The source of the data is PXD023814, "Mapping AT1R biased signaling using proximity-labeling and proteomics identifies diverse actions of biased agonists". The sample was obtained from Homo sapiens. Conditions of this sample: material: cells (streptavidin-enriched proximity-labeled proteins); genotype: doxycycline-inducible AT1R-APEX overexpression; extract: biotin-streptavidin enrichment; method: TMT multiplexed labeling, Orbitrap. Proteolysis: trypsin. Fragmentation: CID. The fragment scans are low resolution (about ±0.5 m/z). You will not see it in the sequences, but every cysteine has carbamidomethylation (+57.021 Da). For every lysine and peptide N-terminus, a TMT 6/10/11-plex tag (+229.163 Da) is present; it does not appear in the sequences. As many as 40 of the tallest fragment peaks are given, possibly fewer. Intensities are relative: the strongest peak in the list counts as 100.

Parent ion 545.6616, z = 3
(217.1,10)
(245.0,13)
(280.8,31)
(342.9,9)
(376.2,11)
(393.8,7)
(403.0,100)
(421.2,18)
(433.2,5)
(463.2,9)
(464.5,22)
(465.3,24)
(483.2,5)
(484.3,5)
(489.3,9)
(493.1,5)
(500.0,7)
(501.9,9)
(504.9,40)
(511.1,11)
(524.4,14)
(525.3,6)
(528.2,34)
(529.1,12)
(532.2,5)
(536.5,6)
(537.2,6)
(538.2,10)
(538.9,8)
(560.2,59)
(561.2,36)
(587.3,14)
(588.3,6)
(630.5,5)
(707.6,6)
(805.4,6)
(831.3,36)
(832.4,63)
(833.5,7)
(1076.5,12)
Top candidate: FPLPFPFPSK (confidence 0.99)
Molecular formula: C78[13C]8H125N13[15N]2O16 | Mass error: -0.5 ppm | Matched intensity: 46% | Bond coverage: 7 of 9 | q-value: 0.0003 | From protein: Integrator complex subunit 14 (INTS14, Q96SY0) | Protein positions: 142-151 | Species: Homo sapiens | Observed mass: 1633.963 Da
Interpreted peaks: {"y3²⁺": 280.8, "b4²⁺": 342.9, "y1": 376.2, "y5-H2O²⁺": 393.8, "y5²⁺": 403.0, "y2": 463.2, "b6²⁺": 465.3, "b7²⁺": 538.2, "y3": 560.2, "b3": 587.3, "b3 iso1": 588.3, "b9²⁺": 630.5, "b5": 831.3}